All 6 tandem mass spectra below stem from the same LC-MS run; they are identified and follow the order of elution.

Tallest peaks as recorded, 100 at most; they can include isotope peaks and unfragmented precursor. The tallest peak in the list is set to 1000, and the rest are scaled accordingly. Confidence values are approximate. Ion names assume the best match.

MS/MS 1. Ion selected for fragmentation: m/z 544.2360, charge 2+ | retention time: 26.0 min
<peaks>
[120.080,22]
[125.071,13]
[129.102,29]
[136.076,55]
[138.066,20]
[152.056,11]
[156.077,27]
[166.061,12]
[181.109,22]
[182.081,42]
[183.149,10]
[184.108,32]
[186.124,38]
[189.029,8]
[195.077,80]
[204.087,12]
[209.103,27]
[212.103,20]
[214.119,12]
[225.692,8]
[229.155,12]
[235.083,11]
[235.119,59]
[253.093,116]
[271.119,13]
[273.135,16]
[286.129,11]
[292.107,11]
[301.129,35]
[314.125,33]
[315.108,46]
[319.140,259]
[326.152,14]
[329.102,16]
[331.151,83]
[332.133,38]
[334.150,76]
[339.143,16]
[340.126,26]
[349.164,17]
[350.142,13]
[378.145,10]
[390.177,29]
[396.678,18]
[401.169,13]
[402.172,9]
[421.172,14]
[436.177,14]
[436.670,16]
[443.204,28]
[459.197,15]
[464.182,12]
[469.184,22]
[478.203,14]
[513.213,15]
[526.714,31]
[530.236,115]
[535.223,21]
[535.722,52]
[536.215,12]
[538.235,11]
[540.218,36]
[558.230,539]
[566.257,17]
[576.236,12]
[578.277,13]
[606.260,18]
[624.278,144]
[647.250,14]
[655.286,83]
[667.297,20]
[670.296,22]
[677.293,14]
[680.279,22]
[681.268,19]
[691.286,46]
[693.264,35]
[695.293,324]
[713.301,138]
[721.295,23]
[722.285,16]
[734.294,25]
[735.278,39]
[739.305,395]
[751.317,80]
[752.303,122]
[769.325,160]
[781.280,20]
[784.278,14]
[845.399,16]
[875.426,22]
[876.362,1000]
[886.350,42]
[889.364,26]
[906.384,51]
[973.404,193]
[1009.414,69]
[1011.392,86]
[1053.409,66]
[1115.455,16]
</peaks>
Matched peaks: 182.081 y1 +Y, 319.140 y2 +H, 390.177 y3 +A, 624.278 y5 +SF, 739.305 y6 +D, 876.362 y7 +H, 212.103 b2 +NP, 349.164 b3 +H, 769.325 b7, 906.384 b8 +H, 301.129 y2-H2O, 606.260 y5-H2O, 721.295 y6-H2O, 478.203 y8-H2O++, 195.077 b2-NH3, 331.151 b3-H2O, 332.133 b3-NH3, 680.279 b6-H2O, 681.268 b6-NH3, 751.317 b7-H2O, 752.303 b7-NH3, 889.364 b8-NH3, 184.108 a2, 535.223 parent-H2O++, 535.722 parent-NH3++, 181.109 int AH-CO, 209.103 int AH, 235.119 int PH, 253.093 int HD, 340.126 int HDS, 421.172 int DSFA, 443.204 int SFAH, 655.286 int PHDSFA, 120.080 immonium F, 136.076 immonium Y
Candidate: NPHDSFAHY 99%

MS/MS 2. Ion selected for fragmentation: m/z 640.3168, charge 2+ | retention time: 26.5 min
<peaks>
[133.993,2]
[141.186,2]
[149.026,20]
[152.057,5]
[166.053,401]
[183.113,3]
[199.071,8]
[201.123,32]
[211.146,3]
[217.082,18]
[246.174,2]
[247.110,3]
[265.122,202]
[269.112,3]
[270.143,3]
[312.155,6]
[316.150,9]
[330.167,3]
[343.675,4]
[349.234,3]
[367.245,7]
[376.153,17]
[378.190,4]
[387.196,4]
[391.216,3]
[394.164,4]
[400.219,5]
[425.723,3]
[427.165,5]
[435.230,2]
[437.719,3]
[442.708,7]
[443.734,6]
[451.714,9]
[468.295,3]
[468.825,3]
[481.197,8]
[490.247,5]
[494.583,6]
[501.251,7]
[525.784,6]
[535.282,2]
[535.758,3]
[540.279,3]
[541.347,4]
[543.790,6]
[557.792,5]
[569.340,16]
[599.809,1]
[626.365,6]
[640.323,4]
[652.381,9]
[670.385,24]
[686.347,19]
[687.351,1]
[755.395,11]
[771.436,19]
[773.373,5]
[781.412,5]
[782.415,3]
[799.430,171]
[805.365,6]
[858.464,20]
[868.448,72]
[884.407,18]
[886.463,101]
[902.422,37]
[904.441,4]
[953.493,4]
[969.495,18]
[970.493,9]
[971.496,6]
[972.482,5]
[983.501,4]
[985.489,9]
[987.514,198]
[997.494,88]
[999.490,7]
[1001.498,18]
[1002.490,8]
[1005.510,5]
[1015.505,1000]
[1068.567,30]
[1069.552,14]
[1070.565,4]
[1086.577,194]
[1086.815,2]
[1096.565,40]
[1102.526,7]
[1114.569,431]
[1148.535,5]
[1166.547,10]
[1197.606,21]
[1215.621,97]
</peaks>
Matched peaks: 166.053 y1 +M(ox), 265.122 y2 +V, 394.164 y3 +E, 481.197 y4 +S, 211.146 b2 +LP, 367.245 b3 +R, 468.295 b4 +T, 569.340 b5 +T, 670.385 b6 +T, 799.430 b7 +E, 400.219 b7++, 886.463 b8 +S, 443.734 b8++, 1015.505 b9 +E, 1114.569 b10 +V, 557.792 b10++, 201.123 y2-CH4SO, 247.110 y2-H2O, 330.167 y3-CH4SO, 376.153 y3-H2O, 1148.535 y10-H2O, 349.234 b3-H2O, 652.381 b6-H2O, 781.412 b7-H2O, 391.216 b7-H2O++, 868.448 b8-H2O, 997.494 b9-H2O, 1096.565 b10-H2O, 541.347 a5, 771.436 a7, 858.464 a8, 987.514 a9, 1086.577 a10, 199.071 int ES-H2O, 217.082 int ES, 316.150 int SEV, 686.347 int PRTTTE, 687.351 int PRTTTE M+1, 782.415 b7-H2O M+1
Candidate: LPRTTTESEVM(ox) 99%

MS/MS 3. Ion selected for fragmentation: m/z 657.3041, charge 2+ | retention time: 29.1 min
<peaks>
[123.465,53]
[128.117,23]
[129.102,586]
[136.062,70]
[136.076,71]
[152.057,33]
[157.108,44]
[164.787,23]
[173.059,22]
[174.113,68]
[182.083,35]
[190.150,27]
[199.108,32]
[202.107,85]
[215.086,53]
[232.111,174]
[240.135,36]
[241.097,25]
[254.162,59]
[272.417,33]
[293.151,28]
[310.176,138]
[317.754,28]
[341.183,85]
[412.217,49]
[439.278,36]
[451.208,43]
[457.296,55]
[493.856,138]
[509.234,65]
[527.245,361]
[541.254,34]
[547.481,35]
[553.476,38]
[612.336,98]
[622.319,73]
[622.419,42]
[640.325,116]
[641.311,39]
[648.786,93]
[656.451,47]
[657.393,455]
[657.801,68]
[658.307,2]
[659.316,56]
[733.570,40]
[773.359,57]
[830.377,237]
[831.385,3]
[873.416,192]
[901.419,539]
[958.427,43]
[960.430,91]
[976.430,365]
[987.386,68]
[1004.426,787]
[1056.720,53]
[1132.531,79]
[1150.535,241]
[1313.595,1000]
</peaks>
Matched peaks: 182.083 y1 +Y, 310.176 y2 +K, 541.254 y5 +GAC, 254.162 b2 +RP, 659.316 b5 +FEE, 773.359 b6 +N, 830.377 b7 +G, 901.419 b8 +A, 451.208 b8++, 1004.426 b9 +C, 1132.531 b10 +K, 293.151 y2-NH3, 641.311 b5-H2O, 987.386 b9-NH3, 976.430 a9, 648.786 parent-NH3++, 1313.595 parent, 136.076 immonium Y, 831.385 b7 M+1
Candidate: RPFEENGACKY 99%

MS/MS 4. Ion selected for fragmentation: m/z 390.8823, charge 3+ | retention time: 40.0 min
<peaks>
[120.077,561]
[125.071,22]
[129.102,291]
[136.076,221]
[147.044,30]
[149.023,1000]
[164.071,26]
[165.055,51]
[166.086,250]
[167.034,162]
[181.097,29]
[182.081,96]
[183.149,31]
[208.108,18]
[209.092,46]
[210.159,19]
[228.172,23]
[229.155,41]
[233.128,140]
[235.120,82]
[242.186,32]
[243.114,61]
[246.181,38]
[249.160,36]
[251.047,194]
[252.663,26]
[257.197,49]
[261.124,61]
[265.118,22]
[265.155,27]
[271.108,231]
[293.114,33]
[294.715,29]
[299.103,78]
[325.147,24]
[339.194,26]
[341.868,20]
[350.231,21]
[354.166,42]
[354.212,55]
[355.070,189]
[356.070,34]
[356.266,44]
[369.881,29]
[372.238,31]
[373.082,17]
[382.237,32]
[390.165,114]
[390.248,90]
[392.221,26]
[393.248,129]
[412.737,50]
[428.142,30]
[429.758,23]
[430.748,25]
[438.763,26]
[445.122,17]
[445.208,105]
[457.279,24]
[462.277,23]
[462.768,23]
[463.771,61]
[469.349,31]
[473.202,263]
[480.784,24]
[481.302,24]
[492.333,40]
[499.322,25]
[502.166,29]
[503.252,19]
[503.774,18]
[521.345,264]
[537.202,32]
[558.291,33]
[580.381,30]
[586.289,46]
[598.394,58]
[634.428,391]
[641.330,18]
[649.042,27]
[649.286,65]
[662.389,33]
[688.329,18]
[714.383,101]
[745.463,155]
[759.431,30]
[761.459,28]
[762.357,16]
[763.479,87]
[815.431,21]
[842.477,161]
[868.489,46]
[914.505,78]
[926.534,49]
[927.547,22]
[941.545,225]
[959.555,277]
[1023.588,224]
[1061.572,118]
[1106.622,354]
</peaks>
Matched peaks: 166.086 y1 +F, 265.155 y2 +V, 393.248 y3 +K, 521.345 y4 +K, 634.428 y5 +I, 763.479 y6 +E, 382.237 y6++, 926.534 y7 +Y, 463.771 y7++, 1023.588 y8 +P, 341.868 y8+++, 537.202 b4, 252.663 y4-NH3++, 745.463 y6-H2O, 181.097 b2-CH4SO, 473.202 b4-CH4SO, 586.289 b5-CH4SO, 714.383 b6-CH4SO, 842.477 b7-CH4SO, 941.545 b8-CH4SO, 356.266 int KKV, 390.165 int PYE, 469.349 int IKKV, 499.322 int EIKK, 503.252 int PYEI, 136.076 immonium Y
Candidate: M(ox)PYEIKKVF 99%

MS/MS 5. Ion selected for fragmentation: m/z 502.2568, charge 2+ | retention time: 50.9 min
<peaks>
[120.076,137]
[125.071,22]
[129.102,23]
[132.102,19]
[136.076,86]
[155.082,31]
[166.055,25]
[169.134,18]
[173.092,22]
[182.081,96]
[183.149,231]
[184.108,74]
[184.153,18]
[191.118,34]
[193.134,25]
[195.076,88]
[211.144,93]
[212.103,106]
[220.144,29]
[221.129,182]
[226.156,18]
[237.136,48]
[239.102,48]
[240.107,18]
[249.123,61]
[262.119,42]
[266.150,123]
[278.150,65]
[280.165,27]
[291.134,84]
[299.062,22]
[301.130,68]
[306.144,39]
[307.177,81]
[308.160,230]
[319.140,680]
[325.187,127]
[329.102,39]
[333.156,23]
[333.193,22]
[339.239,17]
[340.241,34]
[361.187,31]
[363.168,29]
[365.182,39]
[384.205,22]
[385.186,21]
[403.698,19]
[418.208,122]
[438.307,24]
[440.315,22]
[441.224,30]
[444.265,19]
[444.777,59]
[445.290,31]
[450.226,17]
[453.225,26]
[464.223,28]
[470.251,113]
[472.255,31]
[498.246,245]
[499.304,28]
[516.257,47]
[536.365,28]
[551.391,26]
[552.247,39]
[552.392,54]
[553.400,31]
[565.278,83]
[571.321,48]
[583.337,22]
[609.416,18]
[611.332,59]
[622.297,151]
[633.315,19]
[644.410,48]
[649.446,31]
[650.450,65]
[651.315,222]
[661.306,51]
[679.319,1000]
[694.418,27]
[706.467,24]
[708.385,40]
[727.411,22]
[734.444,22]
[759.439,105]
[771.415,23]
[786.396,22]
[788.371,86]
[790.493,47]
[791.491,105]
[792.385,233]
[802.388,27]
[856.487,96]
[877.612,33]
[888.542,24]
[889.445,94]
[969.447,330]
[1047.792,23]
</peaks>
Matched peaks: 182.081 y1 +Y, 319.140 y2 +H, 418.208 y3 +V, 565.278 y4 +F, 622.297 y5 +G, 679.319 y6 +G, 212.103 b2 +NP, 325.187 b3 +L, 301.130 y2-H2O, 195.076 b2-NH3, 307.177 b3-H2O, 308.160 b3-NH3, 365.182 b4-NH3, 184.108 a2, 183.149 int PL-CO, 211.144 int PL, 237.136 int VH, 262.119 int GGF, 361.187 int GGFV, 384.205 int FVH, 441.224 int GFVH, 472.255 int PLGGF, 571.321 int PLGGFV, 136.076 immonium Y, 184.153 int PL-CO M+1
Candidate: NPLGGFVHY 99%

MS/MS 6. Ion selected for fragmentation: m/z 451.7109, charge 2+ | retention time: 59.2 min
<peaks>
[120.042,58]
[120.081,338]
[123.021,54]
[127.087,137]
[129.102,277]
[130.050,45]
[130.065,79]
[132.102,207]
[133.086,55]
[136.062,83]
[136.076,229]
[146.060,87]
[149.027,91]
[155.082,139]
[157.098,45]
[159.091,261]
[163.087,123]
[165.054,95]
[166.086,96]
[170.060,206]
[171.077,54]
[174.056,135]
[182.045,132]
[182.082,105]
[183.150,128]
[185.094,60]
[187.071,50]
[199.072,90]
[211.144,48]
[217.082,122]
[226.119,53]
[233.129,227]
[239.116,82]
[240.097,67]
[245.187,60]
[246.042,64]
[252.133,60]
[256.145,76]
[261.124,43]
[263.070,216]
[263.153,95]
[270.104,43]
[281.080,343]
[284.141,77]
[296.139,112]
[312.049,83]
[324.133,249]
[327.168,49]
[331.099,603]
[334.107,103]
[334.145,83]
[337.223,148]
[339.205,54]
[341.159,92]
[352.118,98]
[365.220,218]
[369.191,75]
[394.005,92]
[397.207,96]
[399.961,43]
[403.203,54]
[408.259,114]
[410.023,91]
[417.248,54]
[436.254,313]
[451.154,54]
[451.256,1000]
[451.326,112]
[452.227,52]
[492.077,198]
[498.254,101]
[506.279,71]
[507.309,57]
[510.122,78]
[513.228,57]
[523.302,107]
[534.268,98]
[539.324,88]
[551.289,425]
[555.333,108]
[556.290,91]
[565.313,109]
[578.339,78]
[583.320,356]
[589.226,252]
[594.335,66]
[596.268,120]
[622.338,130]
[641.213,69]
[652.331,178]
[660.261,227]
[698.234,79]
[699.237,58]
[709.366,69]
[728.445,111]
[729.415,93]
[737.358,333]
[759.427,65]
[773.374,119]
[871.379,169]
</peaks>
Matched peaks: 281.080 y2 +DM(ox), 352.118 y3 +A, 284.141 b2 +WP, 341.159 b3 +G, 551.289 b5 +PL, 622.338 b6 +A, 737.358 b7 +D, 217.082 y2-CH4SO, 263.070 y2-H2O, 334.107 y3-H2O, 498.254 y5-CH4SO, 652.331 y7-CH4SO, 256.145 a2, 523.302 a5, 709.366 a7, 159.091 immonium W
Candidate: WPGPLADM(ox) 98%

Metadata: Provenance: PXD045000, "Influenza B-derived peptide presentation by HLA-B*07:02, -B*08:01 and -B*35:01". The sample under study is from Homo sapiens. Conditions of this sample: strain: C1R.B*35:01; material: B-lymphoblastoid cells; genotype: transfected with HLA-B*35:01; treatment: uninfected; extract: HLA class I peptides immunopurified with W6/32 antibody; fraction: pool 2. No protease was used to prepare these peptides. The instrument in this experiment was Q Exactive.